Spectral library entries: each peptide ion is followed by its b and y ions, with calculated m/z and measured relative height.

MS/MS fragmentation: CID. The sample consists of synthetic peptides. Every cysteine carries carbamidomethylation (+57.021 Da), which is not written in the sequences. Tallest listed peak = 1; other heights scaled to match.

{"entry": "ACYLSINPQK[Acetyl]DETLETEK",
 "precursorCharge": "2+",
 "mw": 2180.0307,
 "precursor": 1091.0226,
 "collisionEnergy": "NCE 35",
 "msms": [[377.203, 0.040, "y3"], [395.138, 0.050, "b3"], [506.246, 0.060, "y4"], [508.222, 0.060, "b4"], [595.254, 0.030, "b5"], [619.330, 0.050, "y5"], [680.336, 0.030, "y11++"], [708.339, 0.070, "b6"], [720.377, 0.030, "y6"], [737.357, 0.030, "y12++"], [822.381, 0.080, "b7"], [838.403, 0.010, "b14++"], [849.420, 0.050, "y7"], [893.957, 0.060, "y15++"], [902.925, 0.030, "b15++"], [964.447, 0.130, "y8"], [975.489, 0.080, "y16++"], [1017.970, 0.020, "b17++"], [1047.493, 0.050, "b9"], [1055.504, 0.020, "y17++"], [1134.552, 0.080, "y9"], [1217.598, 0.040, "b10"], [1262.611, 0.020, "y10"], [1332.625, 0.020, "b11"], [1359.664, 1.000, "y11"], [1461.668, 0.030, "b12"], [1473.707, 0.960, "y12"], [1562.716, 0.020, "b13"], [1586.791, 0.120, "y13"], [1673.823, 0.200, "y14"], [1675.800, 0.050, "b14"], [1786.907, 0.060, "y15"], [1804.842, 0.040, "b15"], [1905.890, 0.010, "b16"]]}

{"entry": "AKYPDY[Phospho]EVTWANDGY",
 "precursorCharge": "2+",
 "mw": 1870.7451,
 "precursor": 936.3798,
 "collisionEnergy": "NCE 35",
 "msms": [[354.130, 0.030, "y3"], [363.203, 0.010, "b3"], [468.173, 0.160, "y4"], [474.181, 0.040, "b7++"], [523.715, 0.040, "b8++"], [539.210, 0.350, "y5"], [574.239, 0.020, "b9++"], [575.282, 0.080, "b5"], [667.279, 0.040, "b10++"], [702.797, 0.080, "b11++"], [725.289, 0.430, "y6"], [759.819, 0.030, "b12++"], [817.332, 0.270, "b13++"], [818.312, 0.180, "b6"], [826.337, 0.350, "y7"], [845.843, 0.120, "b14++"], [900.861, 0.800, "y14++"], [925.405, 0.300, "y8"], [947.355, 0.090, "b7"], [1046.423, 0.480, "b8"], [1054.448, 0.120, "y9"], [1147.471, 0.540, "b9"], [1333.550, 1.000, "b10"], [1404.587, 0.370, "b11"], [1509.557, 0.210, "y12"], [1518.630, 0.050, "b12"], [1633.657, 0.030, "b13"], [1672.620, 0.090, "y13"]]}

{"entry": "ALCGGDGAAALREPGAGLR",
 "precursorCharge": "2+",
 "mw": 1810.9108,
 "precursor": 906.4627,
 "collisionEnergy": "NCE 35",
 "msms": [[570.336, 0.310, "y6"], [619.852, 1.000, "y13++"], [621.798, 0.010, "b13++"], [670.325, 0.010, "b14++"], [699.378, 0.050, "y7"], [734.387, 0.030, "y16++"], [814.402, 0.020, "y17++"], [1113.547, 0.030, "b12"], [1242.590, 0.180, "b13"], [1467.766, 0.010, "y16"], [1637.806, 0.030, "b18"]]}

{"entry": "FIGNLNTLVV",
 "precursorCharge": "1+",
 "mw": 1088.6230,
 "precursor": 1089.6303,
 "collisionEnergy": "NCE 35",
 "msms": [[545.329, 0.094, "y5"], [658.413, 0.035, "y6"], [659.351, 0.071, "b6"], [760.399, 0.082, "b7"], [829.478, 0.047, "y8"], [873.483, 0.412, "b8"], [972.551, 1.000, "b9"]]}

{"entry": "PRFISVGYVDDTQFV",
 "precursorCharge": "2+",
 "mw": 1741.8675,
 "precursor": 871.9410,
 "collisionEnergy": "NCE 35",
 "msms": [[265.155, 0.020, "y2"], [393.213, 0.020, "y3"], [401.230, 0.020, "b3"], [460.753, 0.020, "b8++"], [494.261, 0.050, "y4"], [510.287, 0.010, "b9++"], [514.314, 0.090, "b4"], [567.801, 0.030, "b10++"], [601.346, 0.110, "b5"], [609.288, 0.030, "y5"], [625.314, 0.080, "b11++"], [675.838, 0.050, "b12++"], [700.414, 0.250, "b6"], [724.315, 0.040, "y6"], [739.867, 0.290, "b13++"], [757.436, 0.150, "b7"], [813.402, 1.000, "b14++"], [823.383, 0.130, "y7"], [920.499, 0.240, "b8"], [986.447, 0.020, "y8"], [1019.567, 0.310, "b9"], [1043.468, 0.100, "y9"], [1134.594, 0.210, "b10"], [1142.536, 0.040, "y10"], [1229.568, 0.110, "y11"], [1249.621, 0.210, "b11"], [1350.669, 0.060, "b12"], [1478.727, 0.080, "b13"], [1489.721, 0.020, "y13"]]}

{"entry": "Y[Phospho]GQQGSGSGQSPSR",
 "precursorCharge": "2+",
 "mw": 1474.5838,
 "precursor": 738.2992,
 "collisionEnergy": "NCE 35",
 "msms": [[262.151, 0.030, "y2"], [301.058, 0.230, "b2"], [359.204, 0.610, "y3"], [359.678, 0.050, "y7++"], [429.117, 0.230, "b3"], [446.236, 0.900, "y4"], [524.244, 0.030, "y11++"], [557.176, 0.300, "b4"], [574.294, 0.080, "y5"], [588.274, 0.160, "y12++"], [614.197, 0.160, "b5"], [616.784, 0.040, "y13++"], [631.316, 0.420, "y6"], [701.229, 0.140, "b6"], [718.348, 0.190, "y7"], [758.250, 0.060, "b7"], [775.369, 0.560, "y8"], [845.283, 0.120, "b8"], [862.401, 0.320, "y9"], [902.304, 0.100, "b9"], [919.423, 1.000, "y10"], [1030.363, 0.490, "b10"], [1047.481, 0.440, "y11"], [1117.395, 0.300, "b11"], [1214.447, 0.010, "b12"], [1301.479, 0.040, "b13"]]}

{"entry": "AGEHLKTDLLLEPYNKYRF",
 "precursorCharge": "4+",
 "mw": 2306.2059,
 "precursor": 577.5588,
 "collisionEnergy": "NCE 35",
 "msms": [[243.129, 0.030, "y3++"], [307.176, 0.010, "y4++"], [318.677, 0.020, "b6++"], [322.187, 0.020, "y2"], [329.840, 0.020, "y7+++"], [360.201, 0.010, "b10+++"], [364.198, 0.040, "y5++"], [369.201, 0.050, "b7++"], [395.167, 0.060, "b4"], [397.896, 0.020, "b11+++"], [410.549, 0.010, "y9+++"], [426.714, 0.180, "b8++"], [440.910, 0.010, "b12+++"], [445.730, 0.030, "y6++"], [448.243, 0.030, "y10+++"], [483.256, 0.150, "b9++"], [485.251, 0.270, "y3"], [494.256, 1.000, "y7++"], [508.251, 0.200, "b5"], [524.280, 0.020, "y12+++"], [527.615, 0.040, "b14+++"], [539.798, 0.280, "b10++"], [557.963, 0.060, "y13+++"], [558.777, 0.210, "y8++"], [596.340, 0.150, "b11++"], [600.661, 0.030, "y14+++"], [613.346, 0.090, "y4"], [615.319, 0.470, "y9++"], [636.346, 0.150, "b6"], [638.356, 0.210, "y15+++"], [660.862, 0.200, "b12++"], [662.683, 0.040, "b17+++"], [671.861, 0.670, "y10++"], [684.042, 0.270, "y16+++"], [709.388, 0.150, "b13++"], [714.716, 0.120, "b18+++"], [727.389, 0.310, "y5"], [728.403, 0.600, "y11++"], [737.394, 0.030, "b7"], [746.064, 0.100, "y18+++"], [785.917, 0.160, "y12++"], [790.920, 0.050, "b14++"], [836.441, 0.120, "y13++"], [847.941, 0.030, "b15++"], [852.421, 0.060, "b8"], [890.452, 0.030, "y6"], [900.488, 0.030, "y14++"], [957.030, 0.020, "y15++"], [965.505, 0.060, "b9"], [987.505, 0.140, "y7"], [1078.589, 0.020, "b10"], [1116.547, 0.020, "y8"], [1320.716, 0.010, "b12"]]}

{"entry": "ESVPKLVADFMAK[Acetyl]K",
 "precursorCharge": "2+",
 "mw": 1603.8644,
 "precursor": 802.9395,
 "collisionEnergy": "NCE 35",
 "msms": [[317.218, 0.050, "y2"], [388.255, 0.040, "y3"], [519.296, 0.040, "y4"], [541.298, 0.010, "b5"], [596.842, 0.040, "y10++"], [645.368, 1.000, "y11++"], [654.382, 0.050, "b6"], [666.364, 0.280, "y5"], [694.902, 0.070, "y12++"], [729.887, 0.020, "b13++"], [738.418, 0.120, "y13++"], [753.451, 0.050, "b7"], [781.391, 0.120, "y6"], [824.488, 0.020, "b8"], [852.428, 0.280, "y7"], [939.515, 0.120, "b9"], [951.497, 0.300, "y8"], [1064.581, 0.270, "y9"], [1086.583, 0.020, "b10"], [1192.676, 0.050, "y10"], [1217.623, 0.030, "b11"], [1288.661, 0.040, "b12"], [1289.729, 0.190, "y11"], [1458.766, 0.050, "b13"]]}

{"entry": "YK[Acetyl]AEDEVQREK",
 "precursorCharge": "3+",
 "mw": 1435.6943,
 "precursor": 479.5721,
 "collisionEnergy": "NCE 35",
 "msms": [[330.195, 0.060, "y5++"], [334.176, 0.130, "b2"], [394.717, 0.120, "y6++"], [405.213, 0.030, "b3"], [432.257, 0.020, "y3"], [452.230, 0.060, "y7++"], [516.751, 0.040, "y8++"], [534.256, 0.020, "b4"], [552.270, 1.000, "y9++"], [560.315, 0.060, "y4"], [637.323, 0.130, "y10++"], [645.802, 0.020, "b10++"], [649.283, 0.040, "b5"], [659.383, 0.020, "y5"], [778.325, 0.030, "b6"]]}

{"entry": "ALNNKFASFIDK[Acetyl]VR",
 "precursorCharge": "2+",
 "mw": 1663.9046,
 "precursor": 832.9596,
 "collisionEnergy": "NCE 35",
 "msms": [[274.187, 0.010, "y2"], [299.171, 0.010, "b3"], [413.214, 0.050, "b4"], [444.293, 0.240, "y3"], [541.309, 0.080, "b5"], [559.320, 0.160, "y4"], [626.856, 0.060, "y10++"], [672.404, 0.200, "y5"], [683.878, 0.060, "y11++"], [688.378, 0.220, "b6"], [740.899, 0.130, "y12++"], [759.415, 0.150, "b7"], [797.441, 0.050, "y13++"], [819.472, 0.180, "y6"], [846.447, 0.030, "b8"], [906.504, 0.470, "y7"], [977.541, 0.810, "y8"], [993.515, 0.060, "b9"], [1106.599, 0.070, "b10"], [1124.610, 1.000, "y9"], [1221.626, 0.140, "b11"], [1252.705, 0.100, "y10"], [1366.748, 0.040, "y11"], [1391.732, 0.020, "b12"], [1480.791, 0.010, "y12"], [1490.800, 0.050, "b13"]]}